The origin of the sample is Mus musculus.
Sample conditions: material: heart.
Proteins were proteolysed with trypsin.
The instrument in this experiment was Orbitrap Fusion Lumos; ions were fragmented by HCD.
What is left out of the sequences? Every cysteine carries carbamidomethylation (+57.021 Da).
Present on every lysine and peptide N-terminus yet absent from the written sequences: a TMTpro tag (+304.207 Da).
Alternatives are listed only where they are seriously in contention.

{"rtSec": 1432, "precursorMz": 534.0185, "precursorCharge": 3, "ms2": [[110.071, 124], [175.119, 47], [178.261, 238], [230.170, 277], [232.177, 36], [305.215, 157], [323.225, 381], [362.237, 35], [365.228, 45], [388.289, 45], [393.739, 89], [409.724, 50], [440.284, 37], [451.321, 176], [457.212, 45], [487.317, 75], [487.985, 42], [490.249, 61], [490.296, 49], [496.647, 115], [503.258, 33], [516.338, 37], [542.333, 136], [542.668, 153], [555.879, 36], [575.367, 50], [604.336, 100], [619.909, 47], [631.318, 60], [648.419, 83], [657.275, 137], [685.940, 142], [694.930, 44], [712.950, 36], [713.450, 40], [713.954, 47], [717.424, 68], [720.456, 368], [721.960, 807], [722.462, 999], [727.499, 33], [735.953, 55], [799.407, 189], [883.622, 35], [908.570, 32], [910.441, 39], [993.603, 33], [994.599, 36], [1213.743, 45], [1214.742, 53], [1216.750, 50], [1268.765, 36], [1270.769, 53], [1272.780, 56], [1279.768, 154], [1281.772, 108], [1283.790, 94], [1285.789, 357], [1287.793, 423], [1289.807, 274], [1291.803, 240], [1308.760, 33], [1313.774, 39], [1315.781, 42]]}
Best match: GGANIKK
Probability correct: 90%
Other candidates: none close
Precursor error: +2.9 ppm; Bond coverage: 5 of 6; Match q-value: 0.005; Species: Mus musculus; Measured neutral mass: 1599.034 Da
Labelled peaks:
451.32: y1+
883.62: y2+
555.88: y4++
619.91: y6++
362.24: b1+
490.30: b3+
604.34: b4+
717.42: b5+
575.37: b6++
305.22: cleaved tag